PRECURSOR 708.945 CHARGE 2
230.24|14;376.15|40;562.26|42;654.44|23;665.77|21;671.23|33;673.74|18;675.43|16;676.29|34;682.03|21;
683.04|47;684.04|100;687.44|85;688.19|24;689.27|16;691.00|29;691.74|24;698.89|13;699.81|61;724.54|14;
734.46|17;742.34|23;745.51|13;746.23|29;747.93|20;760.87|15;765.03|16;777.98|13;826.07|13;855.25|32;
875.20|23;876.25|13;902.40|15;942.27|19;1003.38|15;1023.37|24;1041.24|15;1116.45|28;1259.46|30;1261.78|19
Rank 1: (tmt)-ALQEALSVK(tmt) (very strong, 99%)
Modified residues: a TMT 6/10/11-plex tag on the N-terminus and a TMT 6/10/11-plex tag on K9
Theoretical neutral mass: 1415.8754 Da
Explained intensity: 39%
Bond coverage: 8 of 8
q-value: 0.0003
Source protein: Coiled-coil domain-containing protein 120 (Ccdc120, A2AEV7)
Position in protein: 41-49
Organism: Mus musculus
Neutral mass: 1415.875 Da
Annotation: y1 (376.15); y3 (562.26); b4 (671.23); y4 (675.43); p-H2O^2 (699.81); b5 (742.34); y5 (746.23); b6 (855.25); y6 (875.20); y6 13C (876.25); b7 (942.27); y7 (1003.38); b8-H2O (1023.37); b8 (1041.24); y8 (1116.45)

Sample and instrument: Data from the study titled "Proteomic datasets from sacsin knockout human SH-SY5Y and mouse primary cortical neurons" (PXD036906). The biological material was derived from Mus musculus. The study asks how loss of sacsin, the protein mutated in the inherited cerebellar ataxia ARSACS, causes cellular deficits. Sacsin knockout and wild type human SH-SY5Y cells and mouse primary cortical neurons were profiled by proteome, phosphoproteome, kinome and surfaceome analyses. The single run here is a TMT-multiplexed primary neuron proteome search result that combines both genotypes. The protease used was trypsin. Ion dissociation was performed by CID. Fragments were measured at unit resolution, so match them within 0.5 m/z.